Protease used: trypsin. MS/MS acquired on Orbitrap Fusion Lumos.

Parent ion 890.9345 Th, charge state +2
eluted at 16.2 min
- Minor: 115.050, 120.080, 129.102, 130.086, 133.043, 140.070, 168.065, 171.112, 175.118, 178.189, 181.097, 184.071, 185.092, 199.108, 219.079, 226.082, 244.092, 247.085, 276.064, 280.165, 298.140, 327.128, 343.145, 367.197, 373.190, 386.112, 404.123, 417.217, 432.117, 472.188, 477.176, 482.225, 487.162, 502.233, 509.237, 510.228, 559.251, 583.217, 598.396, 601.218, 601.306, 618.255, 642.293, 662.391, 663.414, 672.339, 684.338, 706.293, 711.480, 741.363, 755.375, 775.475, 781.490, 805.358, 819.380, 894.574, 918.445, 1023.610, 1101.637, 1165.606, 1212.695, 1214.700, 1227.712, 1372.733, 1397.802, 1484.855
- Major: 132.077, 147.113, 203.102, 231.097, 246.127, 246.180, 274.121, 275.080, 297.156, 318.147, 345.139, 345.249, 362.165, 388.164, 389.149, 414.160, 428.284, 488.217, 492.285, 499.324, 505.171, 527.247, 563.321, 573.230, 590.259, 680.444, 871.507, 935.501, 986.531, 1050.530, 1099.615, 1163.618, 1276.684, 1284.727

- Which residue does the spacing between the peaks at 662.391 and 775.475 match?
  Delta = 113.084; match: leucine or isoleucine (L/I) (residue mass 113.084).

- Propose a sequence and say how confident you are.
  1) TENC[+57.0215]IIDC[+57.0215]LVAM[+15.9949]VVK, 0.99

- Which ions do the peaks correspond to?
  1099.615	y10-CH4SO
231.097	b2
1050.530	y9
986.531	y9-CH4SO
1163.618	y10
505.171	b4
563.321	y5
203.102	a2
345.139	b3
499.324	y5-CH4SO
389.149	internal IDC[+57.0215]
935.501	y8
492.285	y4
388.164	internal NC[+57.0215]I
871.507	y8-CH4SO
488.217	internal DC[+57.0215]LV
1276.684	y11
428.284	y4-CH4SO
318.147	internal VAM[+15.9949]
345.249	y3
147.113	y1
246.180	y2
590.259	a5
662.391	y6
1212.695	y11-CH4SO
502.233	internal C[+57.0215]IID
618.255	b5
775.475	y7
133.043	imm. C(cam)
477.176	a4
417.217	internal VAM[+15.9949]V
1372.733	y12-CH4SO
129.102	y1-H2O
386.112	internal ENC[+57.0215]-H2O
130.086	y1-NH3
373.190	internal C[+57.0215]LV
404.123	internal ENC[+57.0215]
327.128	b3-H2O
487.162	b4-H2O
601.218	b5-NH3

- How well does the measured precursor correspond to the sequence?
  The theoretical m/z is 890.9357, which gives an error of -1.4 ppm.

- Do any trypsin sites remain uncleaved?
  Count: 0.

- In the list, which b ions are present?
  b2, b3, b4 and b5.